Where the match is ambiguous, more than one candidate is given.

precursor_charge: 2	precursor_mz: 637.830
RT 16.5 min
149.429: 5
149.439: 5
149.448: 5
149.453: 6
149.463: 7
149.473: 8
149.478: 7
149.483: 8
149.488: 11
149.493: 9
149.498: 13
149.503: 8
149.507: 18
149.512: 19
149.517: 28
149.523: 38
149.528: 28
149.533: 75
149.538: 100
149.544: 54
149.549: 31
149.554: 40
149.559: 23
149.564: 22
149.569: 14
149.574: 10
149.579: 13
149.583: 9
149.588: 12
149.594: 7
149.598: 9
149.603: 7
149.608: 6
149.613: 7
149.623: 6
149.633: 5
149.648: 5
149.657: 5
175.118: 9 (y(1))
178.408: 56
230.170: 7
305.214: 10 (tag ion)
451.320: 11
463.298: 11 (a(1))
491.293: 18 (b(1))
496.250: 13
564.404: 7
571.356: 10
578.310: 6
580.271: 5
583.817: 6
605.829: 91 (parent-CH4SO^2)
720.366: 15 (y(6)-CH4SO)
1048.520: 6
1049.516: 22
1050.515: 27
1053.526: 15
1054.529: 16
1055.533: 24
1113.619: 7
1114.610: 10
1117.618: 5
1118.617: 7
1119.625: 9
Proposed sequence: (+304.21)-WPTM(+15.99)TYR
P(correct): 90%
Matched intensity: 14%
Backbone bonds with an ion: 2 of 6
Observed mass: 1273.645 Da

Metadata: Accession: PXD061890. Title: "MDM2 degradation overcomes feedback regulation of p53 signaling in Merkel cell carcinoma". The specimen is from Homo sapiens. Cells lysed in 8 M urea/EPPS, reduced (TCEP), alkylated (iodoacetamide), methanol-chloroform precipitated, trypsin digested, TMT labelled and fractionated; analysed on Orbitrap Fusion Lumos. Digestion enzyme: trypsin. Recorded with HCD fragmentation (instrument: Orbitrap Fusion Lumos).